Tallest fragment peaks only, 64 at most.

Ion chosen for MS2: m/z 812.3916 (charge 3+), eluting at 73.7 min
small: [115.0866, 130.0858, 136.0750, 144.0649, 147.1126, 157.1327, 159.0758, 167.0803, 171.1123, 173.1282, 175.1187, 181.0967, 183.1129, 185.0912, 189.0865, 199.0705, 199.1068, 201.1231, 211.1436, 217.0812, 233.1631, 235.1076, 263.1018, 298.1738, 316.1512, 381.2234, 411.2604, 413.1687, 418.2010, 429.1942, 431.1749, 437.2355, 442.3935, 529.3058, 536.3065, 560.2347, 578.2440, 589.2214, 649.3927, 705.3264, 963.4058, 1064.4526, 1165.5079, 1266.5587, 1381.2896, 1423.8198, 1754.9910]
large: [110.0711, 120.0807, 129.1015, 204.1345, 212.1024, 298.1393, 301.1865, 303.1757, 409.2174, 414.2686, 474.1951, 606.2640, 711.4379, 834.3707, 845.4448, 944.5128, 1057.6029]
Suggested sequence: DTVDFIPNFDDSTQEPTVLPGK
How sure: 90%
PTMs: none
Molecular formula: C108H163N25O39
Calculated monoisotopic mass: 2434.1540 Da
Precursor mass error: -0.4 ppm
Intensity explained: 43%
Backbone bonds with an ion: 9 of 21
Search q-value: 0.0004
Precursor neutral mass: 2434.153 Da
Peak identities: 301.1865 y3; 120.0807 Imm-F; 204.1345 y2; 414.2686 y4; 298.1393 b3-H2O; 129.1015 y1-H2O; 711.4379 y7; 474.1951 internal PNFD; 217.0812 b2; 147.1126 y1; 589.2214 internal PNFDD; 431.1749 b4; 298.1738 internal PTV; 578.2440 b5; 316.1512 b3; 189.0865 a2; 199.0705 b2-H2O; 560.2347 b5-H2O; 130.0858 y1-NH3; 413.1687 b4-H2O; 411.2604 internal PTVL
Probable second peptide in the scan: SLAHPPLEVLITTTEEVGMDGAR, 3+, precursor 812.75. Ions: 175.1187 y1; 201.1231 b2; 303.1757 y3; 409.2174 b4; 418.2010 y4; 606.2640 y6; 834.3707 y8; 845.4448 b8; 944.5128 b9; 1057.6029 b10; 1165.5079 y11; 1266.5587 y12

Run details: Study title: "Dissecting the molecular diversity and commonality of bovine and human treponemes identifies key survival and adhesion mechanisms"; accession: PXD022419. The sample: material: cell pellet. The digesting enzyme was trypsin. The instrument was Q Exactive.